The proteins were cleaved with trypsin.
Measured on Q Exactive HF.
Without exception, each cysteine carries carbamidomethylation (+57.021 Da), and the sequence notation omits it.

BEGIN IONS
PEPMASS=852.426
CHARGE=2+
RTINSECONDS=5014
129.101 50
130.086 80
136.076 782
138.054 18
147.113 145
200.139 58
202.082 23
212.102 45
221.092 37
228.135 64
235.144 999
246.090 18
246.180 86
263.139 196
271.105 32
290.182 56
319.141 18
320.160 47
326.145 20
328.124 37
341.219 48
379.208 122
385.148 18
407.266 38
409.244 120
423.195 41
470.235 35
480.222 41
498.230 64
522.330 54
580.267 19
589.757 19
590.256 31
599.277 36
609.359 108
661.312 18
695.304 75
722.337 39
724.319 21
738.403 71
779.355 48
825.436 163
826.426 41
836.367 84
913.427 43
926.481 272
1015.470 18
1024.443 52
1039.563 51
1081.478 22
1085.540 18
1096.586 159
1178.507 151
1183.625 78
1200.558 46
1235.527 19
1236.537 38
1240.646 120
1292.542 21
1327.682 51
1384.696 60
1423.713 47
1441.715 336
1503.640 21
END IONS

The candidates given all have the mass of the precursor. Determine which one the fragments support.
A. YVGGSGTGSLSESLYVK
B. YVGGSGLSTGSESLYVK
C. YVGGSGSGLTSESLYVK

YVGGSGSGLTSESLYVK (C). Matches among the b and y ions: 14 for A, 14 for B and 17 for C.

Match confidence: 0.99
Annotated peaks:
129.101: y1-H2O
130.086: y1-NH3
136.076: immonium Y
147.113: y1
202.082: int(GGS)
235.144: a2
246.180: y2
263.139: b2
320.160: b3
409.244: y3
522.330: y4
590.256: b7-H2O
609.359: y5
738.403: y6
825.436: y7
926.481: y8
1039.563: y9
1096.586: y10
1183.625: y11
1240.646: y12
1327.682: y13
1384.696: y14
1423.713: y15-H2O
1441.715: y15
Another precursor seems to contribute: AQGGPGGPGGMGGPMDFGR (2+, m/z 851.88): y3 379.208, y8 836.367, y12 1178.507, y13 1235.527, y14 1292.542, y17 1503.640